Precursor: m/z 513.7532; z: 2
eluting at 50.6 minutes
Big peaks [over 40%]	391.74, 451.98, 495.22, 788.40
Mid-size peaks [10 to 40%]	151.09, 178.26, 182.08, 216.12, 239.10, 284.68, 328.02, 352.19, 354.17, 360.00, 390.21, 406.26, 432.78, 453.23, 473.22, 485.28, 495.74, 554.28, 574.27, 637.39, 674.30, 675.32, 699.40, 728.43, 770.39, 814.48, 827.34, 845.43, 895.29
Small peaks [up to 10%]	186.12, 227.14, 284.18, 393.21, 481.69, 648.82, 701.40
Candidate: IETETTIGY
Estimated probability: 0.99
PTMs: none; Cleavages seen: 5 of 8; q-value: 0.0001; Order taken from the database: I1-E4
Annotation: y1 (182.08), y2 (239.10), y3 (352.19), y4 (453.23), b4 (473.22), y5 (554.28), b5 (574.27), b6 (675.32), b7-18 (770.39), b7 (788.40), b8 (845.43)

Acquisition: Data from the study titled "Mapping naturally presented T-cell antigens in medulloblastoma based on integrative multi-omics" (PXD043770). Sample species: Homo sapiens. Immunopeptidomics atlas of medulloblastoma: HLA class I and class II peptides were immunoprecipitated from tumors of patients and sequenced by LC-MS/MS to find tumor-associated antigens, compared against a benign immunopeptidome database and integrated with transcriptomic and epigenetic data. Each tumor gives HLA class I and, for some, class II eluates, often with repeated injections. Sample details: material: brain tumor tissue; clinical group: medulloblastoma; extract: HLA class I immunoprecipitation (W6/32). No protease was used to prepare these peptides. The peptide ions were fragmented by CID; the mass spectrometer was Orbitrap Fusion Lumos.